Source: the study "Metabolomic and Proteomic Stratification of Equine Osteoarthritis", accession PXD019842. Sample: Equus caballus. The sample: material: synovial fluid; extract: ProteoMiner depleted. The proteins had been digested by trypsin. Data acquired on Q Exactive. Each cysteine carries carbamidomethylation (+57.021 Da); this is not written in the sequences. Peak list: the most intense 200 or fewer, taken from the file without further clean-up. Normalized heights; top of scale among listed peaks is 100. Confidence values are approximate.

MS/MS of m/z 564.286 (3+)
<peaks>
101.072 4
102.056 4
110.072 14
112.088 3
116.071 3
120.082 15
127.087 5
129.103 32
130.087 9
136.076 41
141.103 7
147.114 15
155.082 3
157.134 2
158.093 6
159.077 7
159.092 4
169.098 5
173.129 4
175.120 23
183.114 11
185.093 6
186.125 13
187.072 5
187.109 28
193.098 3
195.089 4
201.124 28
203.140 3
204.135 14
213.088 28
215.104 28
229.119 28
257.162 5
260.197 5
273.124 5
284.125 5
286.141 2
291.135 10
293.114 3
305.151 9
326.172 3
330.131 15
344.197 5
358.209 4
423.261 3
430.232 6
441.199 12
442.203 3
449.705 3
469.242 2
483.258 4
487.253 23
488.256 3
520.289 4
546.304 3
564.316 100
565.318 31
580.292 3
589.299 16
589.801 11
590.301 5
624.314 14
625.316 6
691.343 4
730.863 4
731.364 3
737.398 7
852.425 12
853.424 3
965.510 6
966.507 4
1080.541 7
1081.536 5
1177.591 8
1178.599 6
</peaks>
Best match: IDVDAPDIDIHGPEGK
Est. probability: 0.99
PTMs: none | Elemental formula: C73H115N19O27 | Share of listed intensity explained: 48% | Bonds covered: 11 of 15 | Source protein: AHNAK nucleoprotein (AHNAK, A0A3Q2HJF2) | Location: 3249-3264 | Order not fixed by the main ion series: I1-D2, V3-A5, P13-E14
Annotation: 102.056 -> immonium E, 110.072 -> immonium H, 129.103 -> y1-H2O+, 130.087 -> y1-NH3+, 147.114 -> y1+, 186.125 -> y2-H2O+, 187.109 -> y2-NH3+, 201.124 -> a2+, 204.135 -> y2+, 229.119 -> b2+, 284.125 -> int(DAP), 286.141 -> int(VDA), 326.172 -> int(PDI), 330.131 -> int(DVD), 430.232 -> y4+, 441.199 -> int(PDID), 442.203 -> int(PDID) isotope, 469.242 -> y5-H2O+, 483.258 -> y9++, 487.253 -> y5+, 488.256 -> y5+ isotope, 580.292 -> y11-H2O++, 589.299 -> y11++, 589.801 -> y11++ isotope, 590.301 -> y11++ 2nd isotope, 624.314 -> y6+, 625.316 -> y6+ isotope, 691.343 -> int(PDIDIH), 737.398 -> y7+, 852.425 -> y8+, 853.424 -> y8+ isotope, 965.510 -> y9+, 966.507 -> y9+ isotope, 1080.541 -> y10+, 1081.536 -> y10+ isotope, 1177.591 -> y11+, 1178.599 -> y11+ isotope